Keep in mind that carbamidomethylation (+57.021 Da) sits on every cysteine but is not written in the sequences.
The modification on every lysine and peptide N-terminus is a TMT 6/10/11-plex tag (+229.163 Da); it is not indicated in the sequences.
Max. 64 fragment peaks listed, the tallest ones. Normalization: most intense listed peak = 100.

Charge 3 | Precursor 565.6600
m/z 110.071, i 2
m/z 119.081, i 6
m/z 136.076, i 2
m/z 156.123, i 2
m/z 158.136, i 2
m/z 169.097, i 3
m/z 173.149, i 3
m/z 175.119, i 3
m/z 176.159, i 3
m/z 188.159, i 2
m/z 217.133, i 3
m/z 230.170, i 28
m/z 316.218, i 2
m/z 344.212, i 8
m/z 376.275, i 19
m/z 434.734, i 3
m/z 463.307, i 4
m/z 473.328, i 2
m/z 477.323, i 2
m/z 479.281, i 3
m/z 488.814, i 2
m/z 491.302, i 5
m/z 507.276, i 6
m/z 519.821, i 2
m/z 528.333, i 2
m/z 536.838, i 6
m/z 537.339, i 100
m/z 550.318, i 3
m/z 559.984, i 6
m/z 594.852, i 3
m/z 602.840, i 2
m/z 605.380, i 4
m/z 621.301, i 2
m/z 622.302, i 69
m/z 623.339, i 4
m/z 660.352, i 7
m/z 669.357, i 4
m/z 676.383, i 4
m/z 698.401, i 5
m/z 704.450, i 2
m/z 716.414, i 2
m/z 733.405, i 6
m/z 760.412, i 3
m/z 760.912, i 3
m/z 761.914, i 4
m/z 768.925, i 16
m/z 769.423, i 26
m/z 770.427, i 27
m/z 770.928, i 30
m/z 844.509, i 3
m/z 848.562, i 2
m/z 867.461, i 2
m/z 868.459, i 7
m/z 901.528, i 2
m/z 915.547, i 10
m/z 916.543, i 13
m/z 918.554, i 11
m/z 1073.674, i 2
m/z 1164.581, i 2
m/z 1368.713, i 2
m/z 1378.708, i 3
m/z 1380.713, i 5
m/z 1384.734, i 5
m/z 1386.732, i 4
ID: NYDPQKDK (confident)
Modifications: only the fixed ones
Calculated mass: 1693.9608 Da
Precursor error: -1.5 ppm
Intensity explained: 53%
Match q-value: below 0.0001
Source protein: Large ribosomal subunit protein uL1 (Rpl10a, P53026)
Measured neutral mass: 1693.958 Da
Fragment annotation:
m/z 110.071, i 2, ann n/a
m/z 119.081, i 6, ann n/a
m/z 136.076, i 2, ann Imm-Y
m/z 156.123, i 2, ann n/a
m/z 158.136, i 2, ann n/a
m/z 169.097, i 3, ann n/a
m/z 173.149, i 3, ann n/a
m/z 175.119, i 3, ann n/a
m/z 176.159, i 3, ann n/a
m/z 188.159, i 2, ann n/a
m/z 217.133, i 3, ann n/a
m/z 230.170, i 28, ann whole tag
m/z 316.218, i 2, ann a(1)
m/z 344.212, i 8, ann b(1)
m/z 376.275, i 19, ann y(1)
m/z 434.734, i 3, ann n/a
m/z 463.307, i 4, ann n/a
m/z 473.328, i 2, ann n/a
m/z 477.323, i 2, ann n/a
m/z 479.281, i 3, ann a(2)
m/z 488.814, i 2, ann y(4)(2+)
m/z 491.302, i 5, ann y(2)
m/z 507.276, i 6, ann b(2)
m/z 519.821, i 2, ann n/a
m/z 528.333, i 2, ann y(5)-H2O(2+)
m/z 536.838, i 6, ann n/a
m/z 537.339, i 100, ann y(5)(2+)
m/z 550.318, i 3, ann n/a
m/z 559.984, i 6, ann prec-NH3(3+)
m/z 594.852, i 3, ann y(6)(2+)
m/z 602.840, i 2, ann b(6)(2+)
m/z 605.380, i 4, ann n/a
m/z 621.301, i 2, ann n/a
m/z 622.302, i 69, ann b(3)
m/z 623.339, i 4, ann n/a
m/z 660.352, i 7, ann b(7)(2+)
m/z 669.357, i 4, ann n/a
m/z 676.383, i 4, ann y(7)(2+)
m/z 698.401, i 5, ann DPQK internal
m/z 704.450, i 2, ann n/a
m/z 716.414, i 2, ann n/a
m/z 733.405, i 6, ann n/a
m/z 760.412, i 3, ann n/a
m/z 760.912, i 3, ann n/a
m/z 761.914, i 4, ann n/a
m/z 768.925, i 16, ann n/a
m/z 769.423, i 26, ann n/a
m/z 770.427, i 27, ann n/a
m/z 770.928, i 30, ann n/a
m/z 844.509, i 3, ann n/a
m/z 848.562, i 2, ann y(3)
m/z 867.461, i 2, ann n/a
m/z 868.459, i 7, ann n/a
m/z 901.528, i 2, ann n/a
m/z 915.547, i 10, ann n/a
m/z 916.543, i 13, ann n/a
m/z 918.554, i 11, ann n/a
m/z 1073.674, i 2, ann y(5)
m/z 1164.581, i 2, ann n/a
m/z 1368.713, i 2, ann n/a
m/z 1378.708, i 3, ann n/a
m/z 1380.713, i 5, ann n/a
m/z 1384.734, i 5, ann n/a
m/z 1386.732, i 4, ann n/a

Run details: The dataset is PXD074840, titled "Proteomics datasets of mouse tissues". Organism(s): Mus musculus. Experimental condition: strain: C57BL/6N; sex: male and female mixed in TMT set. Protein digestion was performed with trypsin. The spectra come from Orbitrap Exploris 240, and fragmentation was by HCD.